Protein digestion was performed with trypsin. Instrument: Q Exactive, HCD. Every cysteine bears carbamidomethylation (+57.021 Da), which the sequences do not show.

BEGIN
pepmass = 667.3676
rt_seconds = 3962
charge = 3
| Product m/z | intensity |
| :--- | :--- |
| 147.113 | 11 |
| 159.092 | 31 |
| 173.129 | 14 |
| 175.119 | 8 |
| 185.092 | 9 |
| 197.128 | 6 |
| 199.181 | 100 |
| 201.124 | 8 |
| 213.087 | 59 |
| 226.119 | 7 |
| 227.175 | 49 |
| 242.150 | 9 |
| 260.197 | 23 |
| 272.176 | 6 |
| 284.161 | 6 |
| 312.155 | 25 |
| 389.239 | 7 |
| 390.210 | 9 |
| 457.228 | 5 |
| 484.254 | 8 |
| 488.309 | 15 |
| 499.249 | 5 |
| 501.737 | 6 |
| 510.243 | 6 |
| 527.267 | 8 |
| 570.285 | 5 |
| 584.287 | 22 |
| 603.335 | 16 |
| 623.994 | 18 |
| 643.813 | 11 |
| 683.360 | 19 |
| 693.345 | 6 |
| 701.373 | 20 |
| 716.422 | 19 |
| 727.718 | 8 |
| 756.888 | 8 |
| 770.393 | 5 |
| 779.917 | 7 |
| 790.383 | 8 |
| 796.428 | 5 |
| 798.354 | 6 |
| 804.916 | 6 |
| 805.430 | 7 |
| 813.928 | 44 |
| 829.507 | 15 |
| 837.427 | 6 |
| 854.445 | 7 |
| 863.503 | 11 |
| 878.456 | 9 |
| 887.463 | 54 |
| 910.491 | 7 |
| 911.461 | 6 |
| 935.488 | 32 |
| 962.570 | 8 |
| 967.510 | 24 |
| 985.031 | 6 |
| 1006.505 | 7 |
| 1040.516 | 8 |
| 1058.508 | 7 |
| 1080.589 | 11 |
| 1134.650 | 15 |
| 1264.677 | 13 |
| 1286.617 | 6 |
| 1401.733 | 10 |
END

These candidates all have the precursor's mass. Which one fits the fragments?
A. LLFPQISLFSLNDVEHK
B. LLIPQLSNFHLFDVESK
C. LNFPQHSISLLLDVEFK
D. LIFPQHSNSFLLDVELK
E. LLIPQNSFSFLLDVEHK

Final answer: D, LIFPQHSNSFLLDVELK.

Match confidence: 99%
Fragment matches:
  147.113 y1
  260.197 y2
  389.239 y3
  488.309 y4
  603.335 y5
  716.422 y6
  829.507 y7
  1264.677 y11
  1401.733 y12
  701.373 y12++
  813.928 y14++
  887.463 y15++
  227.175 b2
  804.916 y14-H2O++
  878.456 y15-H2O++
  935.488 y16-NH3++
  805.430 b7-H2O
  1006.505 b9-H2O
  199.181 a2
  226.119 int PQ
  457.228 int LDVE
  510.243 int FPQH